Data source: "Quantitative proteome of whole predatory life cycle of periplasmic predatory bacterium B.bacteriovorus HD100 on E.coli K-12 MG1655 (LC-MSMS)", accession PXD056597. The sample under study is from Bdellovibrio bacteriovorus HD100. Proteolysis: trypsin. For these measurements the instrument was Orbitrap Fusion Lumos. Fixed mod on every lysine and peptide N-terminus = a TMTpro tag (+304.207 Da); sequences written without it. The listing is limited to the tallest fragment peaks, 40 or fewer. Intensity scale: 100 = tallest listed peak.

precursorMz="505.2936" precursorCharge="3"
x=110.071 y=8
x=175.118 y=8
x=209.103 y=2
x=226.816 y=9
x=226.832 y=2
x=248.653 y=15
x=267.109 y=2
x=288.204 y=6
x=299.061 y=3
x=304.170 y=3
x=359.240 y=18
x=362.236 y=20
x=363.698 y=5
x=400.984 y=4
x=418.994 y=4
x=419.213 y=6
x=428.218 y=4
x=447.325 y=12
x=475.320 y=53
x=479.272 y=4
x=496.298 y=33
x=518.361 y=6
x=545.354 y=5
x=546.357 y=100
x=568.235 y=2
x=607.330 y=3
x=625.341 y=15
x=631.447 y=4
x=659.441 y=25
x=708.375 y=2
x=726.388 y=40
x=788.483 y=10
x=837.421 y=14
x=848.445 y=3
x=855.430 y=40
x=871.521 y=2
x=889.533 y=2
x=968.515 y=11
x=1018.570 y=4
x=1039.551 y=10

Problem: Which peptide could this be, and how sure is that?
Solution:
#1 GIAIETEHAIR	0.99

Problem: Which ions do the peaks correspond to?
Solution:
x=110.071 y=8 imm H
x=175.118 y=8 y1
x=209.103 y=2 internal-HA
x=226.816 y=9 ?
x=226.832 y=2 ?
x=248.653 y=15 y4^2+
x=267.109 y=2 internal-EH
x=288.204 y=6 y2
x=299.061 y=3 ?
x=304.170 y=3 y5-18^2+
x=359.240 y=18 y3
x=362.236 y=20 b1
x=363.698 y=5 y6^2+
x=400.984 y=4 ?
x=418.994 y=4 ?
x=419.213 y=6 y7-18^2+
x=428.218 y=4 y7^2+
x=447.325 y=12 a2
x=475.320 y=53 b2
x=479.272 y=4 y4-17
x=496.298 y=33 y4
x=518.361 y=6 a3
x=545.354 y=5 ?
x=546.357 y=100 b3
x=568.235 y=2 ?
x=607.330 y=3 y5-18
x=625.341 y=15 y5
x=631.447 y=4 a4
x=659.441 y=25 b4
x=708.375 y=2 y6-18
x=726.388 y=40 y6
x=788.483 y=10 b5
x=837.421 y=14 y7-18
x=848.445 y=3 ?
x=855.430 y=40 y7
x=871.521 y=2 b6-18
x=889.533 y=2 b6
x=968.515 y=11 y8
x=1018.570 y=4 b7
x=1039.551 y=10 y9

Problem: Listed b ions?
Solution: b1, b2, b3, b4, b5, b6 and b7.

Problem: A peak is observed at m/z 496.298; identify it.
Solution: The m/z 496.298 peak is y4, meaning the last 4 residues (HAIR), charge 1+.

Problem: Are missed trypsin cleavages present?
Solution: Zero.

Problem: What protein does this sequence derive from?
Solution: Galactokinase (lmbP, Q6MP39), residues 232 to 242.